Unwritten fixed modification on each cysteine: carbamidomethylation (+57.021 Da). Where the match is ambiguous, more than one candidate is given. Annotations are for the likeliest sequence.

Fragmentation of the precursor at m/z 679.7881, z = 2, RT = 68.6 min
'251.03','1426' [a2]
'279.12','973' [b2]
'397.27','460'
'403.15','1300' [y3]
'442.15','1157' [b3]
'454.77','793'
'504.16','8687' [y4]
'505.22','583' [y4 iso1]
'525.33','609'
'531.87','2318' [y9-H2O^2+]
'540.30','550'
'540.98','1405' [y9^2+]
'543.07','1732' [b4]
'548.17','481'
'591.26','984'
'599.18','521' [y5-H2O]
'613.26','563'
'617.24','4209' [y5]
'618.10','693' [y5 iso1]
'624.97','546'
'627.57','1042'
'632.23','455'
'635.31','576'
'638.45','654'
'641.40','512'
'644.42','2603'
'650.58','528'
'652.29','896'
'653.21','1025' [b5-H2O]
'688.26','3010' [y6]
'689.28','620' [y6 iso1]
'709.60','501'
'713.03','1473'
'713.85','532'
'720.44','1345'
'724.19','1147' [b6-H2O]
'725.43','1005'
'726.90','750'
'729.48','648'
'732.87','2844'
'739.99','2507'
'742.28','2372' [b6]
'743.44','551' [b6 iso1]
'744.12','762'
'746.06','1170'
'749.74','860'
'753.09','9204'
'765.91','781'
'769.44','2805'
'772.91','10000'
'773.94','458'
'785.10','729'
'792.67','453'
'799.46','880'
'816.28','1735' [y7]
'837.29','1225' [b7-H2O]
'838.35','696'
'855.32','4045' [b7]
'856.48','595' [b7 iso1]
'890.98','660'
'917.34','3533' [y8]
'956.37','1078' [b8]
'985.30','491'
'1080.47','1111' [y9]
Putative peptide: DYYTQAITCSH (0.99)
Chemical formula: C58H83N15O21S; Theoretical neutral mass: 1357.5609 Da; Bonds covered: 7 of 10; Protein match: Probable mitochondrial import receptor subunit tom70 (tom70, O14217); Protein positions: 172-182; Residues whose order the peaks leave open: D1-Y2, C9-H11

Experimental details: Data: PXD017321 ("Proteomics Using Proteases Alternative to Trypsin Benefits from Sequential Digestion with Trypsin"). Sample: Schizosaccharomyces pombe OY26. Conditions of this sample: strain: oy26; material: whole cell lysate; extract: in-gel digest with AspN. Proteins were cut into peptides with Asp-N. The peptide ions were fragmented by CID; the mass spectrometer was LTQ Orbitrap Elite. Expect fragment mass errors of up to 0.5 m/z.